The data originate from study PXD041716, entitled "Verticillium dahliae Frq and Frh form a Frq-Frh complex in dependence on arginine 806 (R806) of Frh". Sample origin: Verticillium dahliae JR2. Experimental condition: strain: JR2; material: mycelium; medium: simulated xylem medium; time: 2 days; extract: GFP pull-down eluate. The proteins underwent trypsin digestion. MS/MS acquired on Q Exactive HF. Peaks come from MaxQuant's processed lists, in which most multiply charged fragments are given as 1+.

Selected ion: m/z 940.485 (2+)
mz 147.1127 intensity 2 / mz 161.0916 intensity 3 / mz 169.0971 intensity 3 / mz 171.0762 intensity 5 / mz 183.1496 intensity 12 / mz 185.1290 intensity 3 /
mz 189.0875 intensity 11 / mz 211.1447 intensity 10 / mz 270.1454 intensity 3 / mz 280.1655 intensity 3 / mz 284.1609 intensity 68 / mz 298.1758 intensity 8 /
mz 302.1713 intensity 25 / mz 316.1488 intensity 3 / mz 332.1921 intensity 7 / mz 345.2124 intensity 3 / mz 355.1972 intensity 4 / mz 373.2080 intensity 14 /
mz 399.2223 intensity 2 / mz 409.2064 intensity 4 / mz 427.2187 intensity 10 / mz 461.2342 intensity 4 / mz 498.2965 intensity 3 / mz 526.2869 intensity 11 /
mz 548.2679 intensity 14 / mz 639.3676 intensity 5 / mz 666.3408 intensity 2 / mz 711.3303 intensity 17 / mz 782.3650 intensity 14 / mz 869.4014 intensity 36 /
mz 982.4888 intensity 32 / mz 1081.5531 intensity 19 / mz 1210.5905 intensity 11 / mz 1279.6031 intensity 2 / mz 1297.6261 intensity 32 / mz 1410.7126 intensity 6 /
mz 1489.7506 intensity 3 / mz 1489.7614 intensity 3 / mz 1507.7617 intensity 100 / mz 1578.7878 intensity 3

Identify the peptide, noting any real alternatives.
STLAPLSEVLSAYSEGQK (confidence 99%)

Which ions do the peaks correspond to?
y1 +K 147.1127, y3 +GQ 332.1921, y4 +E 461.2342, y5 +S 548.2679, y6 +Y 711.3303, y7 +A 782.3650, y8 +S 869.4014, y9 +L 982.4888, y10 +V 1081.5531, y11 +E 1210.5905, y12 +S 1297.6261, y13 +L 1410.7126, y14 +P 1507.7617, y15 +A 1578.7878, b2 +ST 189.0875, b3 +L 302.1713, b4 +A 373.2080, y12-H2O 1279.6031, y14-H2O 1489.7506, b2-H2O 171.0762, b3-H2O 284.1609, b4-H2O 355.1972, a2 161.0916, a4 345.2124, internal-AP 169.0971, internal-PL-CO 183.1496, internal-LA 185.1290, internal-PL 211.1447, internal-PLS-H2O 280.1655, internal-PLS 298.1758, internal-SEV 316.1488, internal-PLSE 427.2187, internal-PLSEV 526.2869, internal-PLSEVL 639.3676

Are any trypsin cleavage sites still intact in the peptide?
Zero missed sites.

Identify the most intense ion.
The ion observed at m/z 1507.7617 is y14. It represents the last 14 residues (PLSEVLSAYSEGQK), charge 1+.